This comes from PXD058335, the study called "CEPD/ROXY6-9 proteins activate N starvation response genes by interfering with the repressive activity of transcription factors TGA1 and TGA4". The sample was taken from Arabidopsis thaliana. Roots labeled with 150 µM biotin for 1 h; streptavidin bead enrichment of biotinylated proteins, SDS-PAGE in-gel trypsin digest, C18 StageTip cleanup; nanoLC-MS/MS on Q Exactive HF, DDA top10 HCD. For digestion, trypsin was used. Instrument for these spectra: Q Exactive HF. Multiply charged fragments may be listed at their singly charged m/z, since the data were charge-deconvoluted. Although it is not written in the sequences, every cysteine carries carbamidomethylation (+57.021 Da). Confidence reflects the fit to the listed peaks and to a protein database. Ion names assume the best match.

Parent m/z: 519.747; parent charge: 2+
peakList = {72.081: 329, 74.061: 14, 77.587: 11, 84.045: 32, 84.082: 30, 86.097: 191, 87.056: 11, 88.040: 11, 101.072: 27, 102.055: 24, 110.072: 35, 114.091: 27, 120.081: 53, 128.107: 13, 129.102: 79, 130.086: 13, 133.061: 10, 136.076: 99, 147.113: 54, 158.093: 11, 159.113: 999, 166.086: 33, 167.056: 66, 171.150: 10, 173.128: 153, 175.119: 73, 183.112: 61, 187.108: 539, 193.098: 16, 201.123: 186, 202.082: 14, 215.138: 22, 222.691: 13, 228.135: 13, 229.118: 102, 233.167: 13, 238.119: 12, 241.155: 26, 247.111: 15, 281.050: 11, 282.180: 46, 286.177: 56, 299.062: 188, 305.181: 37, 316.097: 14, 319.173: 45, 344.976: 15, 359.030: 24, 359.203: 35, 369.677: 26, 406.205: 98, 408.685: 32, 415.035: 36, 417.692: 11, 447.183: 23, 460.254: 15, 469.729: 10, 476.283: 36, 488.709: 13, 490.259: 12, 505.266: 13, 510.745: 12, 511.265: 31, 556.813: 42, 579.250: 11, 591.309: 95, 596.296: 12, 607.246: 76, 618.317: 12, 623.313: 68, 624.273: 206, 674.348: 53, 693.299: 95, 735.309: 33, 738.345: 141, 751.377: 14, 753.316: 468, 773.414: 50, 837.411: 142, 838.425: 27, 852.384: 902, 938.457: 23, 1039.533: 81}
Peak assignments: 175.12 is y1 +R, 319.17 is y3 +GS, 406.21 is y4 +S, 624.27 is y5 +W[+31.9898], 753.32 is y6 +E, 852.38 is y7 +V, 187.11 is b2 +SV, 286.18 is b3 +V, 158.09 is y1-NH3, 607.25 is y5-NH3, 735.31 is y6-H2O, 417.69 is y7-H2O^2+, 159.11 is a2, 510.75 is parent-H2O^2+, 201.12 is internal VE-CO, 229.12 is internal VE, 72.08 is immonium V, 84.05 is immonium E-H2O, 102.06 is immonium E
Rank 1: SVVEW[+31.9898]SGSR - fairly high
Formula: C43H67N13O17
Monoisotopic mass: 1037.4778 Da
Matched intensity: 62%
Backbone bonds with an ion: 6 of 8
Order not fixed by the main ion series: S1-V2, G7-S8